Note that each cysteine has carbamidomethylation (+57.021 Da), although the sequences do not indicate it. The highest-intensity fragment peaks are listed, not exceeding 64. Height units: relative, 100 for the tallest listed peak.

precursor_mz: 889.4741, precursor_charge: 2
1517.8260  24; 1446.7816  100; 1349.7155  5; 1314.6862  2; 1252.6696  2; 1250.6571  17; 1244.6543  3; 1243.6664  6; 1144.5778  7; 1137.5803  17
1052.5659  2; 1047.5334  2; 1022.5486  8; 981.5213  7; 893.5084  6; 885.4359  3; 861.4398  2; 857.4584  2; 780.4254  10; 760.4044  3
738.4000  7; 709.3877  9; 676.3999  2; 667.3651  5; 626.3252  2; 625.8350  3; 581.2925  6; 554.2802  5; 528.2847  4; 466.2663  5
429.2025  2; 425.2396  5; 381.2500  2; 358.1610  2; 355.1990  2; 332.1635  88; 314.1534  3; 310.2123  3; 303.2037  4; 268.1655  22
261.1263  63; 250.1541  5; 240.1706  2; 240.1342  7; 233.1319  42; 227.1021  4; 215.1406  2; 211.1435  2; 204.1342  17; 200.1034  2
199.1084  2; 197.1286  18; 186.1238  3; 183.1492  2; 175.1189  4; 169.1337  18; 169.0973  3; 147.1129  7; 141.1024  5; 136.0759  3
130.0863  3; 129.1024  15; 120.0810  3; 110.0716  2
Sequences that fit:
- M(+15.99)IAPVIDELAKDYVGK	very high
PTMs: oxidation on M1; Calculated mass: 1776.9332 Da; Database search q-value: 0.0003; Observed mass: 1776.934 Da
Ions assigned: 147.11 = y1+ | 204.13 = y2+ | 303.20 = y3+ | 466.27 = y4+ | 581.29 = y5+ | 709.39 = y6+ | 780.43 = y7+ | 893.51 = y8+ | 1022.55 = y9+ | 1137.58 = y10+ | 1250.66 = y11+ | 625.84 = y11++ | 1446.78 = y13+ | 1517.83 = y14+ | 261.13 = b2+ | 332.16 = b3+ | 528.28 = b5+ | 885.44 = b8+ | 129.10 = y1-H2O+ | 130.09 = y1-NH3+ | 186.12 = y2-H2O+ | 197.13 = b2-CH4SO+ | 268.17 = b3-CH4SO+ | 314.15 = b3-H2O+ | 233.13 = a2+ | 141.10 = internal AP-CO | 169.10 = internal AP | 310.21 = internal PVI | 358.16 = internal IDE | 381.25 = internal IAPV | 425.24 = internal PVID | 554.28 = internal PVIDE | 667.37 = internal PVIDEL | 136.08 = imm Y

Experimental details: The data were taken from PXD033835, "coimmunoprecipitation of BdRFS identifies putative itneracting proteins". The sample analysed here came from Brachypodium distachyon. The sample: material: leaf; health: healthy; extract: co-immunoprecipitation eluate, in-gel trypsin digest. Enzyme used for proteolysis: trypsin. The spectra were recorded on Q Exactive HF. Fragment m/z values are singly charged equivalents where a charge could be assigned, and as recorded otherwise.